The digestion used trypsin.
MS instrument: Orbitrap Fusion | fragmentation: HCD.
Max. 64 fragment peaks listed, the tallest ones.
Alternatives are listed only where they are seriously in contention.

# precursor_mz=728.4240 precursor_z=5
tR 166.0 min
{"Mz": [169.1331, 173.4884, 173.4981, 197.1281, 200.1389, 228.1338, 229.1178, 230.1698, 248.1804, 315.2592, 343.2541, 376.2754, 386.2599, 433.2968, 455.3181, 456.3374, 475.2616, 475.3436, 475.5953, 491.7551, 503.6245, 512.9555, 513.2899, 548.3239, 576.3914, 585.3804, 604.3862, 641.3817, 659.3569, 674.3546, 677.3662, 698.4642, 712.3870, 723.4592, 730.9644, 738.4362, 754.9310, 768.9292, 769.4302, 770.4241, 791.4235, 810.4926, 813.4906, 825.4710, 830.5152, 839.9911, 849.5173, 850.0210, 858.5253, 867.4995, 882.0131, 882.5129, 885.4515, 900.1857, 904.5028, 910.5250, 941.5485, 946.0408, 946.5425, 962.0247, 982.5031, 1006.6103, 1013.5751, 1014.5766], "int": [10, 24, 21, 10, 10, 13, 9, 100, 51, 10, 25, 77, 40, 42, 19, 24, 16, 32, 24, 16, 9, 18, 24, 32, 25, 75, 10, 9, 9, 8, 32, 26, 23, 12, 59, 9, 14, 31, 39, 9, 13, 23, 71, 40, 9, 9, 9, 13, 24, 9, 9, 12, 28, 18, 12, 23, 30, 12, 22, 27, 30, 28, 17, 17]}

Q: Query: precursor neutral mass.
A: From (m/z − 1.00728) × 5 we get 3637.084 Da.

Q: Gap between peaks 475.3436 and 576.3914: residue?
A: The interval measures 101.0478 and matches threonine (T), residue mass 101.0477.

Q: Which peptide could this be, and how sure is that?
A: (tmt)-LLELDQPPK(tmt)ADEDPGTPK(tmt)PVSFTVK(tmt) (confidence 99%)

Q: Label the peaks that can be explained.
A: 169.1331 is internal-PV-CO, 197.1281 is internal-PV, 229.1178 is internal-LD, 230.1698 is tag ion, 315.2592 is a1, 343.2541 is b1, 376.2754 is y1, 455.3181 is internal-PK(tmt), 456.3374 is b2, 475.3436 is y2, 576.3914 is y3, 585.3804 is b3, 641.3817 is internal-PK(tmt)AD, 698.4642 is b4, 723.4592 is y4, 730.9644 is y9²⁺, 738.4362 is internal-PPK(tmt)AD, 770.4241 is internal-PK(tmt)ADE, 810.4926 is y5, 813.4906 is b5, 839.9911 is b11²⁺, 849.5173 is y12-H2O²⁺, 850.0210 is y12-H2O²⁺ 13C, 858.5253 is y12²⁺, 867.4995 is y18³⁺, 885.4515 is internal-PK(tmt)ADED, 941.5485 is b6, 962.0247 is b13²⁺, 1006.6103 is y7

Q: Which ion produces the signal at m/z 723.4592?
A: The signal at m/z 723.4592 corresponds to y4, namely the last 4 residues (FTVK), charge 1+.